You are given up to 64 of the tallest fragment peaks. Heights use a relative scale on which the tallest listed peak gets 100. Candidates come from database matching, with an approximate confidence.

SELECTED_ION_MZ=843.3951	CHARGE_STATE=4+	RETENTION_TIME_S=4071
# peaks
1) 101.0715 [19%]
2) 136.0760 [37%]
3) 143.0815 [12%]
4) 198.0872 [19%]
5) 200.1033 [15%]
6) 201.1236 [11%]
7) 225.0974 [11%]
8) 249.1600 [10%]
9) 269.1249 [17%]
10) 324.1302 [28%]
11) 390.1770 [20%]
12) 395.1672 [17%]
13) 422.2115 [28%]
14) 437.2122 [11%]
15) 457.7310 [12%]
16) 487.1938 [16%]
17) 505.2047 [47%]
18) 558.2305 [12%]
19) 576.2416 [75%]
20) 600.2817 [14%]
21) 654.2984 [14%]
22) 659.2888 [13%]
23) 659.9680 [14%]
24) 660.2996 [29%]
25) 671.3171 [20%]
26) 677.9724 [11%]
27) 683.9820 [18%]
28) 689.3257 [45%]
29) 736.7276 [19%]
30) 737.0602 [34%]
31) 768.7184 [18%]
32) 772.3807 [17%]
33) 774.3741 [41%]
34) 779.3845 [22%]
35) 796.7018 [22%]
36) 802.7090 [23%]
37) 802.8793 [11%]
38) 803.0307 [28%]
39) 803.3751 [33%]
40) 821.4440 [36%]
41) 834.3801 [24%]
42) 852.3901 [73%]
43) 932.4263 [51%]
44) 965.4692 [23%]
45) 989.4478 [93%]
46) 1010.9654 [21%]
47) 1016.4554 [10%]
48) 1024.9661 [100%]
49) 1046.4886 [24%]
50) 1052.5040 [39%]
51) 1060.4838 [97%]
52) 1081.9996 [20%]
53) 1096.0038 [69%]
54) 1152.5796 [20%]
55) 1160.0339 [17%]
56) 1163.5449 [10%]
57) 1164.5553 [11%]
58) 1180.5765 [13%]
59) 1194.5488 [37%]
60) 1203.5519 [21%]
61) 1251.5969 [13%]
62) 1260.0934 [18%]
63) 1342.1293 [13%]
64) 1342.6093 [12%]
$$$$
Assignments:
390.1770: y3 +HAY
505.2047: y4 +N[Deamidated]
576.2416: y5 +A
689.3257: y6 +I
852.3901: y7 +Y
965.4692: y8 +L
1052.5040: y9 +S
1180.5765: y10 +Q
1251.5969: y11 +A
659.2888: b6
772.3807: b7 +L
422.2115: b8++ +A
457.7310: b9++ +A
774.3741: b14++
802.8793: b15++ +G
932.4263: b18++ +SGD
989.4478: b20++ +GG
659.9680: b20+++
1024.9661: b21++ +A
1060.4838: b22++ +A
1096.0038: b23++ +A
1160.0339: b24++ +Q
1203.5519: b25++ +S
802.7090: b25+++
1260.0934: b26++ +L
487.1938: y4-H2O
1163.5449: y10-NH3
1016.4554: b21-NH3++
1194.5488: b25-H2O++
143.0815: int. AA
200.1033: int. AQ
201.1236: int. SL
324.1302: int. AN[Deamidated]H
395.1672: int. AN[Deamidated]HA
437.2122: int. IAN[Deamidated]H
101.0715: imm(Q)
136.0760: imm(Y)
660.2996: b20+++ M+1
1164.5553: y10-NH3 M+1
Ranking:
* RAEMNGLAAQGRYEGSGDGGAAAQSLYIAN[Deamidated]HAY (98%)
Mods: deamidation on N30
Cleavages seen: 18 of 32

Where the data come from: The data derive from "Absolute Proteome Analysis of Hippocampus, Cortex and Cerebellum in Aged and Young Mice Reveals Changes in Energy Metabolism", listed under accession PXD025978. The sample material stems from Mus musculus. Experimental condition: strain: C57BL/10J; extract: SDS lysate, MED FASP LysC and trypsin digest. Cleaved with trypsin. Precursors were fragmented using HCD; instrument: Q Exactive HF.